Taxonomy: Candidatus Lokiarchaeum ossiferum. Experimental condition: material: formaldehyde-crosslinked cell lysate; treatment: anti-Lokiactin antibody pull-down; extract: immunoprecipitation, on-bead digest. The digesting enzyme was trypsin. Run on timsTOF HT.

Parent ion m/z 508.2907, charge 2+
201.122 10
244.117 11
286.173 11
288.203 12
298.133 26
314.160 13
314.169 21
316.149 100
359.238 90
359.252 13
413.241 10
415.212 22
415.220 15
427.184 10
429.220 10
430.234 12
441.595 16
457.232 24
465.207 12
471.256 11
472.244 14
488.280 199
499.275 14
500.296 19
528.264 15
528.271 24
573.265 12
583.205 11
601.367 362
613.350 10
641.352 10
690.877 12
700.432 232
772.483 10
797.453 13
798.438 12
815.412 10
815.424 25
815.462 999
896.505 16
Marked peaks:
288.203: y_2 +LR
359.238: y_3 +A
488.280: y_4 +E
601.367: y_5 +I
700.432: y_6 +V
815.462: y_7 +D
201.122: b_2 +TV
316.149: b_3 +D
415.220: b_4 +V
471.256: y_4-NH3
797.453: y_7-H2O
798.438: y_7-NH3
896.505: y_8-H2O
314.169: int VDV
413.241: int VIEA
Top hit: TVDVIEALR
Estimated confidence: almost certain, 99%
Modifications: none; Bond coverage: 6 of 8; From protein: Dihydromethanophenazine:CoB--CoM heterodisulfide reductase subunit D (NEF87_004857, A0ABY6HYH4); Order taken from the database: T1-V2, L8-R9